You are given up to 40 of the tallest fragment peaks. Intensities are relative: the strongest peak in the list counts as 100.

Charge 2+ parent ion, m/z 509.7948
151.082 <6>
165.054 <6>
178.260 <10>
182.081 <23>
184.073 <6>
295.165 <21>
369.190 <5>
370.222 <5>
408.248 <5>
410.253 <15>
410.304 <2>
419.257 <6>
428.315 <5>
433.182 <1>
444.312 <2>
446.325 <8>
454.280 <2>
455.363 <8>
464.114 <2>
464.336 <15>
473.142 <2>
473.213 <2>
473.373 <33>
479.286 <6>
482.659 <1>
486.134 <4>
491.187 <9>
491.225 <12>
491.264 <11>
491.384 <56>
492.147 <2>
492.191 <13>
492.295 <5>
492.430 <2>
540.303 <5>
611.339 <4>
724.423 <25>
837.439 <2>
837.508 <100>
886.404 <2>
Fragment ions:
182.081	y1
295.165	y2
408.248	y3
479.286	y4
540.303	b5
611.339	b6
724.423	b7
837.508	b8
Proposed sequence: VPTELALLY - 99%
Mods: none; Elemental formula: C49H79N9O14; Monoisotopic mass: 1017.5746 Da; Explained intensity: 42%; Backbone bonds with an ion: 4 of 8; Protein: Transmembrane protein 19 (TMEM19, Q96HH6); Position in protein: 142-150; Precursor neutral mass: 1017.575 Da

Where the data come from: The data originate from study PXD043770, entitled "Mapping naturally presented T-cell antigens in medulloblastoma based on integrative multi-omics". This sample is of Homo sapiens origin. Sample details: material: brain tumor tissue; clinical group: medulloblastoma; extract: HLA class I immunoprecipitation (W6/32). The peptides went into the measurement without being digested by a protease. Run on Orbitrap Fusion Lumos, fragmented with CID.